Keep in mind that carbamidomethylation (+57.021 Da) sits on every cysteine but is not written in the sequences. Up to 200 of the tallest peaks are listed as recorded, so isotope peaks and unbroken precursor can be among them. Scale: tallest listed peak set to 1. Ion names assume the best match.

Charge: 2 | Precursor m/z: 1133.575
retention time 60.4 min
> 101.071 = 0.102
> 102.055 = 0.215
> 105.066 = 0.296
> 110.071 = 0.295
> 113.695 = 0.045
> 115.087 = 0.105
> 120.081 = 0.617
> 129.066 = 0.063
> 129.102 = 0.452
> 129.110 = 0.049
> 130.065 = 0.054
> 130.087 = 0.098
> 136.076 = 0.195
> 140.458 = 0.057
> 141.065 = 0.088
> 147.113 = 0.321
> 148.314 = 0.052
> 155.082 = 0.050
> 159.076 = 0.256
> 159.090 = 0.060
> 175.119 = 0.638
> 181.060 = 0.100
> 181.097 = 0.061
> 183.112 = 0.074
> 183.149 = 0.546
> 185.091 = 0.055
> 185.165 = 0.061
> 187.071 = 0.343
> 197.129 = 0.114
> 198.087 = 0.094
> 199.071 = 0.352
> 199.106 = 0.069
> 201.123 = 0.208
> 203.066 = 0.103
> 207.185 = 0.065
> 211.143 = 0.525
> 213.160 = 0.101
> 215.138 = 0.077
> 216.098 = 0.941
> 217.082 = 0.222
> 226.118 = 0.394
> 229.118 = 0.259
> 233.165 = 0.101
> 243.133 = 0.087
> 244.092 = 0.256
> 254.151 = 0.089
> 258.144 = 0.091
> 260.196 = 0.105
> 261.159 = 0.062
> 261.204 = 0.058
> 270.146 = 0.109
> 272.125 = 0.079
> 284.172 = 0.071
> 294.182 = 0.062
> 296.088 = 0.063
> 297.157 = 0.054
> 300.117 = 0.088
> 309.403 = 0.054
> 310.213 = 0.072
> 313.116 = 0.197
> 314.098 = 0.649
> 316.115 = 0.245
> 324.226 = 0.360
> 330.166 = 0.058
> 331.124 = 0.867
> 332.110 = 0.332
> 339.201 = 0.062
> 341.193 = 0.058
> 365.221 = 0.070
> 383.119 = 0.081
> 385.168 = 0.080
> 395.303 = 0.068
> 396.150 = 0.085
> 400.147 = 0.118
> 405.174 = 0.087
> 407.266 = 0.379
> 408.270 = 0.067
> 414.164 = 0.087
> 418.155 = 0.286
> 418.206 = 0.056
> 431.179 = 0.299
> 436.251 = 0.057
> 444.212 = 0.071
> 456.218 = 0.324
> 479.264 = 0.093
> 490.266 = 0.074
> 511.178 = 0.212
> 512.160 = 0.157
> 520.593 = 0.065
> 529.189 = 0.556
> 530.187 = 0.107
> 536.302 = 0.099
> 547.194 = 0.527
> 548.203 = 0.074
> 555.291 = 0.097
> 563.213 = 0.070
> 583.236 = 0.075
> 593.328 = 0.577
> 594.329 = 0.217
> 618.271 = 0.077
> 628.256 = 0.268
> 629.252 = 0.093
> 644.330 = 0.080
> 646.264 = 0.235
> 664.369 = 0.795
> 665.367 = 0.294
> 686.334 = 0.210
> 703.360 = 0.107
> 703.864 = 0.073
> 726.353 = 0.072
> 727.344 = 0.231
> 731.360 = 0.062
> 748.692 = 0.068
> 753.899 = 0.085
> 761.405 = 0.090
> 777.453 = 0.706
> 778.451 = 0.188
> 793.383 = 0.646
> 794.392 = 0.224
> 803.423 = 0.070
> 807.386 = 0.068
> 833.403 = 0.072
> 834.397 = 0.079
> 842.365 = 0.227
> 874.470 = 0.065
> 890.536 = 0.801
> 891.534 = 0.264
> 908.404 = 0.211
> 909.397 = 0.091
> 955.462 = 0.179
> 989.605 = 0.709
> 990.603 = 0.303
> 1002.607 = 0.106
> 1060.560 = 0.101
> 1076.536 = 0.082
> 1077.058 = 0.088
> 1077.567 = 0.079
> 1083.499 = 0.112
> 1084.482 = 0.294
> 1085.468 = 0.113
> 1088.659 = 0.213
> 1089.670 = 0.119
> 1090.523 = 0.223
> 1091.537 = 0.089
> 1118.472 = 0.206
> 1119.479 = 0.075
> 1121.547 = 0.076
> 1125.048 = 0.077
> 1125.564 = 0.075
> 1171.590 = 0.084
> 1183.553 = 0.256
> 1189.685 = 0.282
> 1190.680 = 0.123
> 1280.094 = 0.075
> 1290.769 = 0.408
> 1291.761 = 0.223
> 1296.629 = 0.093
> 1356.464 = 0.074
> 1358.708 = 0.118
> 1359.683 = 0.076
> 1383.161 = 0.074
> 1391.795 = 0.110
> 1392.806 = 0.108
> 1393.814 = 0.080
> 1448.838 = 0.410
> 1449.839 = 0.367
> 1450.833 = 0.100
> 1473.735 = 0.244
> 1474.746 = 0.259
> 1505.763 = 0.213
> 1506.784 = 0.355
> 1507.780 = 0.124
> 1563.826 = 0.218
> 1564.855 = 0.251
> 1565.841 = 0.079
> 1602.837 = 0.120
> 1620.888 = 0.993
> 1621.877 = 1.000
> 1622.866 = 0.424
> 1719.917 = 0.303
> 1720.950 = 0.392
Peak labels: 1620.89 = y16 | 216.10 = b2 | 331.12 = b3 | 890.54 = y8 | 664.37 = y6 | 989.61 = y9 | 777.45 = y7 | 314.10 = b3-NH3 | 120.08 = Imm-F | 593.33 = y5 | 529.19 = b5-H2O | 547.19 = b5 | 129.10 = y1-H2O | 1448.84 = y14 | 1290.77 = y12 | 407.27 = y3 | 1449.84 = y14 13C | 199.07 = b2-NH3 | 187.07 = GE internal | 332.11 = DSE internal | 147.11 = y1 | 990.60 = y9 13C | 431.18 = DSEV internal | 665.37 = y6 13C | 418.16 = b4 | 628.26 = b6-H2O | 891.53 = y8 13C | 229.12 = EV internal | 159.08 = GT internal | 244.09 = QD internal | 646.26 = b6 | 217.08 = SE internal | 594.33 = y5 13C | 102.06 = Imm-E | 1088.66 = y10 | 201.12 = TV internal | 313.12 = b3-H2O | 778.45 = y7 13C | 1089.67 = y10 13C | 400.15 = b4-H2O | 1391.80 = y13 | 1392.81 = y13 13C | 260.20 = y2 | 203.07 = DS internal | 101.07 = Imm-Q | 233.17 = FL-CO internal | 213.16 = VL internal | 1450.83 = y14 13C2 | 536.30 = y4 | 130.09 = y1-NH3 | 198.09 = b2-H2O | 629.25 = b6-NH3 | 141.07 = GT-H2O internal | 405.17 = AGEF internal | 1393.81 = y13 13C2 | 272.13 = VGD internal | 618.27 = a6 | 1125.05 = prec-NH3^2+ | 183.11 = TV-H2O internal | 408.27 = y3 13C | 129.07 = AG internal | 261.16 = FL internal | 185.17 = VL-CO internal
Best candidate: SQDSEVGDGTTTVVLLAGEFLK (0.99)
Modifications: none; Formula: C98H160N24O37; Monoisotopic mass: 2265.1376 Da; Matched intensity: 51%; Protein: T-complex protein 1 subunit eta (LOC104236456, A0A1U7XG93); Location: 88-109; Observed mass: 2265.135 Da; Order not shown by the fragments: S1-Q2, G7-D8

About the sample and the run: Organism of origin: Nicotiana benthamiana. The sample: material: leaf GFP affinity capture eluate; extract: GFP-Trap pull-down, in-gel trypsin digest. The sample was digested using trypsin. The instrument in this experiment was Q Exactive.